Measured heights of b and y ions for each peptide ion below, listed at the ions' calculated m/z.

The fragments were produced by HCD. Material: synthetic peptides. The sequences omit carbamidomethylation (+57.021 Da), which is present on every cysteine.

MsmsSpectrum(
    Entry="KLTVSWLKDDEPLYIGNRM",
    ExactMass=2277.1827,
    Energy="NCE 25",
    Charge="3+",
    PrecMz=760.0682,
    masses=np.array([242.186,442.302,477.224,482.258,590.308,593.827,658.348,706.875,715.414,725.853,753.371,763.417,828.498,844.948,866.455,901.490,918.951,963.508,968.485,1019.009,1075.551,1315.689]),
    heights=np.array([20,10,70,80,60,20,40,20,10,10,100,40,20,30,20,20,20,60,10,50,40,20]),
    label=["b2","b4","y4","y8 2+","y5","b10 2+","b11 2+","b12 2+","b6","y12 2+","y6","b13 2+","b7","b14 2+","y7","b15 2+","y15 2+","y8","y16 2+","y17 2+","y18 2+","b11"]
)

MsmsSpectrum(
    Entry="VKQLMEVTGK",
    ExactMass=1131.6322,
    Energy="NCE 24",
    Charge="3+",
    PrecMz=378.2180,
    masses=np.array([147.113,202.629,204.134,228.171,300.681,305.182,332.670,356.229,365.202,404.250,469.313,517.289,533.293,600.354,664.333,729.396,777.417,905.476]),
    heights=np.array([19,8,44,9,2,95,2,10,24,60,37,46,100,14,17,21,4,4]),
    label=["y1","y4 2+","y2","b2","b5 2+","y3","y6 2+","b3","b6 2+","y4","b4","y9 2+","y5","b5","y6","b6","y7","y8"]
)

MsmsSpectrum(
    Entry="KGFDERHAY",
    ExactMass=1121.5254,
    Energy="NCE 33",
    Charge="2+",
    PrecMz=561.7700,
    masses=np.array([182.081,186.124,253.118,333.192,390.177,435.714,448.219,469.212,471.233,497.723,546.278,675.321,733.363,790.348,870.422,937.416,994.438]),
    heights=np.array([10,6,6,3,9,9,10,6,28,12,10,47,7,24,4,27,100]),
    label=["y1","b2","y2","b3","y3","b7 2+","b4","y7 2+","b8 2+","y8 2+","y4","y5","b6","y6","b7","y7","y8"]
)

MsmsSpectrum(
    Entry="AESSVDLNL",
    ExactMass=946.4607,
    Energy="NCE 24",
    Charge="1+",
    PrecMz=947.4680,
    masses=np.array([201.087,246.145,288.119,359.229,375.151,474.219,474.256,573.324,589.246,660.356,702.330,747.388,816.373]),
    heights=np.array([4,13,8,3,6,17,17,13,70,8,100,20,57]),
    label=["b2","y2","b3","y3","b4","b5","y4","y5","b6","y6","b7","y7","b8"]
)

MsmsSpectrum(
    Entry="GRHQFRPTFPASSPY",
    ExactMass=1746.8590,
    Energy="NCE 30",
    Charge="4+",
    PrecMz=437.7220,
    masses=np.array([182.081,214.130,279.134,376.533,391.712,408.884,432.563,461.574,490.762,564.297,612.823,648.341,691.857,735.373]),
    heights=np.array([4,1,36,7,1,2,2,1,8,100,1,28,18,1]),
    label=["y1","b2","y2","b9 3+","b6 2+","b10 3+","b11 3+","b12 3+","b8 2+","b9 2+","b10 2+","b11 2+","b12 2+","b13 2+"]
)

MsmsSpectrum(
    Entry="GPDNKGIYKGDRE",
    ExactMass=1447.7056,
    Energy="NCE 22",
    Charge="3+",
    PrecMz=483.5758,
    masses=np.array([148.060,155.081,270.108,302.656,304.162,341.680,384.188,419.188,423.211,440.730,469.241,476.210,487.259,512.246,515.769,533.288,569.268,573.283,590.309,604.305,647.823,651.333,682.352,696.349,767.368,845.415,937.474]),
    heights=np.array([4,30,30,37,16,3,58,6,6,4,27,84,32,6,5,15,4,11,41,24,100,4,19,3,9,23,3]),
    label=["y1","b2","b3","y5 2+","y2","b7 2+","y6 2+","y3","b8 2+","y7 2+","y8 2+","y4","b9 2+","b5","b10 2+","y9 2+","b6","b11 2+","y10 2+","y5","y11 2+","b12 2+","b7","y12 2+","y6","b8","y8"]
)

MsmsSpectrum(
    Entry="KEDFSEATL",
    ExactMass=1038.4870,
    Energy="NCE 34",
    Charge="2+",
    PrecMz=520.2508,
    masses=np.array([132.102,233.150,258.145,304.187,368.661,373.172,454.703,520.240,607.272,736.315,807.352,908.400]),
    heights=np.array([100,91,9,4,2,15,10,14,13,56,58,19]),
    label=["y1","y2","b2","y3","b6 2+","b3","b8 2+","b4","b5","b6","b7","b8"]
)

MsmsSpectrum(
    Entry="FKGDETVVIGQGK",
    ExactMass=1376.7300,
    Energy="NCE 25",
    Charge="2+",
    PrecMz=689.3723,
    masses=np.array([204.134,276.171,389.214,502.298,601.367,615.838,777.378,801.483,876.446,930.525,989.530,1102.574]),
    heights=np.array([11,44,33,22,22,33,11,11,11,11,22,100]),
    label=["y2","b2","y4","y5","y6","y12 2+","b7","y8","b8","y9","b9","y11"]
)

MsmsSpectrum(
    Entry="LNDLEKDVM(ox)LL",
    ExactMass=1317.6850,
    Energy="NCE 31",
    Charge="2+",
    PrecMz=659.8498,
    masses=np.array([132.102,228.134,245.186,343.161,414.709,603.308,734.412,828.410,863.454,927.478,976.538,1074.514,1091.565]),
    heights=np.array([26,60,60,100,12,26,25,32,32,51,16,81,43]),
    label=["y1","b2","y2","b3","b7 2+","y10 2+","y6","b7","y7","b8","y8","b9","y9"]
)

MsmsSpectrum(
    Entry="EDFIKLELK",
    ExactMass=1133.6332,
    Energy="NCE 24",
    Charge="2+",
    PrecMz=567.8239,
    masses=np.array([147.113,245.077,260.197,389.239,392.145,445.789,502.324,503.303,505.229,630.419,743.503,746.408,875.451,890.571,988.535]),
    heights=np.array([49,35,100,13,37,92,31,47,17,74,45,5,71,29,34]),
    label=["y1","b2","y2","y3","b3","y7 2+","y4","y8 2+","b4","y5","y6","b6","b7","y7","b8"]
)

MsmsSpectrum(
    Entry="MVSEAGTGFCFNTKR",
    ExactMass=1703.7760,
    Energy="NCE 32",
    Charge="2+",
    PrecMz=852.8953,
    masses=np.array([175.119,231.116,303.214,318.148,404.262,518.228,629.803,665.373,694.325,737.841,787.375,825.404,972.472,1029.493,1130.541,1187.563,1258.600,1387.642,1474.674]),
    heights=np.array([41,36,4,7,13,8,32,13,7,66,7,32,28,70,24,100,52,17,40]),
    label=["y1","b2","y2","b3","y3","b5","y11 2+","y5","y12 2+","y13 2+","y14 2+","y6","y7","y8","y9","y10","y11","y12","y13"]
)

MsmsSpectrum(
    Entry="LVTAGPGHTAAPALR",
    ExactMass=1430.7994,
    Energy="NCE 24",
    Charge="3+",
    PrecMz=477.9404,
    masses=np.array([213.160,314.207,418.741,456.293,495.778,524.288,527.330,559.807,598.367,610.331,659.865,699.415]),
    heights=np.array([14,2,1,3,6,23,2,13,3,100,7,4]),
    label=["b2","b3","y8 2+","y4","y10 2+","y11 2+","y5","y12 2+","y6","y13 2+","y14 2+","y7"]
)

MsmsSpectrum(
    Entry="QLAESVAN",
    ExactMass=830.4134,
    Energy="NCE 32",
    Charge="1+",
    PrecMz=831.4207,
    masses=np.array([133.061,204.098,242.150,313.187,390.198,442.230,529.262,628.330]),
    heights=np.array([12,48,100,85,10,45,38,24]),
    label=["y1","y2","b2","b3","y4","b4","b5","b6"]
)